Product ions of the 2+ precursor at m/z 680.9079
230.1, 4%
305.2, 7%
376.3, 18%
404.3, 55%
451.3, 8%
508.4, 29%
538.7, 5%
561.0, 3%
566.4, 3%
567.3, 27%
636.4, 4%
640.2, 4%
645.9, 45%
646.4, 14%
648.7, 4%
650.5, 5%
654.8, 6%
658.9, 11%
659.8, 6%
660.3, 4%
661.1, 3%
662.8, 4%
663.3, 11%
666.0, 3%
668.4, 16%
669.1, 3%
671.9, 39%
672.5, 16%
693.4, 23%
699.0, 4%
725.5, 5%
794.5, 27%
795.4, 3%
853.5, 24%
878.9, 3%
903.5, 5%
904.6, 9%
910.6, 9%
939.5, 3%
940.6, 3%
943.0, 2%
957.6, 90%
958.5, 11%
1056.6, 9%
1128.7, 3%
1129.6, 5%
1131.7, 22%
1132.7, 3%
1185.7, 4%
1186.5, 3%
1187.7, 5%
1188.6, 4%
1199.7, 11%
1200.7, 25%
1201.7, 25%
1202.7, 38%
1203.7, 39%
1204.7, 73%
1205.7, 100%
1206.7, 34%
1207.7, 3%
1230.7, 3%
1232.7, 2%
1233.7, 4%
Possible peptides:
1. (tmtpro)-VYTGQGK(tmtpro) (0.99)
PTMs: a TMTpro tag on the N-terminus and a TMTpro tag on K7; Molecular formula: C49[13C]14H103N11[15N]4O17; Mass error: +0.4 ppm; Intensity explained: 40%; Backbone bonds with an ion: 6 of 6; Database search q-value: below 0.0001; From protein: Amine oxidase (KY5_6313, A0A291QHY4); Neutral mass: 1359.801 Da; Stretches of unproven order: none
Peak identities:
a1	376.3
b1	404.3
y1	451.3
y2	508.4
b2	567.3
y3	636.4
b3-H2O	650.5
b3	668.4
precursor-H2O²⁺	671.9
y4	693.4
b4	725.5
y5	794.5
y5 M+1	795.4
b5	853.5
b6	910.6
y6-H2O	939.5
y6	957.6
y6 M+1	958.5

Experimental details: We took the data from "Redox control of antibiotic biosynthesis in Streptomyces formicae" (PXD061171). Source organism: Streptomyces formicae. Experimental condition: material: whole-cell biomass; medium: SFM agar; time: 5 days growth. Enzymatic digestion was performed using trypsin. Fragmentation by CID; spectra measured on Orbitrap Eclipse. Low-resolution MS/MS; allow 0.5 m/z on fragment masses.